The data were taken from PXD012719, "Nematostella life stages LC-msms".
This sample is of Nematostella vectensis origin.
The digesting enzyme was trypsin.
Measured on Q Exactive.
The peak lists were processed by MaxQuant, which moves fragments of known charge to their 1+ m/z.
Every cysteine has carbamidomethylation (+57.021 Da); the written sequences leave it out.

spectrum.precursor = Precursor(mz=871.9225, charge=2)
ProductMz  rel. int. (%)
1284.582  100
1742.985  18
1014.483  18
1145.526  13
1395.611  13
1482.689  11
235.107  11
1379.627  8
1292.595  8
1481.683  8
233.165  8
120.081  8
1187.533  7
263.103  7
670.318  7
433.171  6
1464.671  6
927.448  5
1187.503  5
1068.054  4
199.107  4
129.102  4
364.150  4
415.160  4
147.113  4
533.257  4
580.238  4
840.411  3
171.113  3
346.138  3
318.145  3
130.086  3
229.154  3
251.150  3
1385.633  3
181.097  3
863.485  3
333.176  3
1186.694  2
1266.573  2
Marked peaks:
1187.533,y9
1284.582,y10
1385.633,y11
1482.689,y12
1481.683,b12
1266.573,y10-H2O
1464.671,y12-H2O
233.165,a2
171.113,internal PT-CO
181.097,internal PT-H2O
199.107,internal PT
235.107,internal FS
120.081,imm(F)
Putative peptide: FIPTPPFSHYMYSR - probable
Modified residues: none; Theoretical neutral mass: 1741.8286 Da; Bond coverage: 5 of 13; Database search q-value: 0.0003; Protein match: dihydropyrimidinase (NEMVEDRAFT_v1g161336, A7RPQ7); Protein positions: 462-475; Organism: Nematostella vectensis; Observed mass: 1741.830 Da